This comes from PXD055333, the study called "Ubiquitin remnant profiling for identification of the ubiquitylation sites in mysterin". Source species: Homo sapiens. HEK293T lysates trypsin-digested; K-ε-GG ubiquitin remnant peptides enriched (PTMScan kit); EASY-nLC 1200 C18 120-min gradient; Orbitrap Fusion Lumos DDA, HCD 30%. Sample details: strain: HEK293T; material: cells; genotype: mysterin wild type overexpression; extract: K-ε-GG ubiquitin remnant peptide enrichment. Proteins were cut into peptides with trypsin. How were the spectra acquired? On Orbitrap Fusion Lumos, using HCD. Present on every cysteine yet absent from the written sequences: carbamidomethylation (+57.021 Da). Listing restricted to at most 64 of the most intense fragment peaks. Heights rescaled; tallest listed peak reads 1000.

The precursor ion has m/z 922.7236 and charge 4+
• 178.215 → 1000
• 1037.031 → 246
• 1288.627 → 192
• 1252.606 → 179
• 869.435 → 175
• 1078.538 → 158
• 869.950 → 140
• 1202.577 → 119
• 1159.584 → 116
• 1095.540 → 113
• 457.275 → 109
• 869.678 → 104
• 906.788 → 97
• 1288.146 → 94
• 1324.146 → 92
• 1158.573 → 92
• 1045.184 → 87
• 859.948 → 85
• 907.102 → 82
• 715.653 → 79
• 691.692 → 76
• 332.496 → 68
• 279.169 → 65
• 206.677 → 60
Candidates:
#1 TIK[GG]VTTAAAAAATSQDPEQHLTELREPAPGTNQR, 60%
Matched peaks: 457.275 (b3), 691.692 (y18+++), 859.948 (y15++), 1037.031 (y18++), 1158.573 (y20++), 1252.606 (y22++), 1288.146 (y23++)